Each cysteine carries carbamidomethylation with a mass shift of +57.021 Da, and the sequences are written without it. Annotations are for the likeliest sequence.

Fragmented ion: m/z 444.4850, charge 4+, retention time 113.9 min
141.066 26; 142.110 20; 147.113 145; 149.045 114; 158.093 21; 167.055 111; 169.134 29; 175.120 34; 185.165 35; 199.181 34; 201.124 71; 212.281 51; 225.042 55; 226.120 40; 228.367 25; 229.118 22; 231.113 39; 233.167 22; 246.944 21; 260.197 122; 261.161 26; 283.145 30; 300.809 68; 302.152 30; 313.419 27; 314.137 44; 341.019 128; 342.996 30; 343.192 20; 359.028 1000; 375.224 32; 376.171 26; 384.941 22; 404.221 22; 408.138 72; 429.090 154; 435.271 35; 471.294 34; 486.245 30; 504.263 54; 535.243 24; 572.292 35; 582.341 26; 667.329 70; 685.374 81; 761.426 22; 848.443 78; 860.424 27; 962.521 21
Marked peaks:
147.113 → y1
260.197 → y2
375.224 → y3
504.263 → y4
667.329 → y5
376.171 → b3
572.292 → b5
685.374 → b6
343.192 → b6^2
848.443 → b7
408.138 → int(YED)
Rank 1: HTHPVLYLFYEDIK [99%]
PTMs: none; Elemental formula: C86H123N19O22; Monoisotopic mass: 1773.9090 Da; Error: +1.1 ppm; Explained intensity: 22%; Backbone bonds with an ion: 9 of 13; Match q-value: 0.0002

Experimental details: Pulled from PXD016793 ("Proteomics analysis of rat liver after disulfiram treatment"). Source organism: Rattus norvegicus. The sample: strain: Sprague-Dawley; material: liver; treatment: disulfiram; dose: 100 mg/kg body weight; medium: standard diet; time: 12 weeks. The digestion used trypsin. For these measurements the instrument was Q Exactive and fragmentation was done by HCD.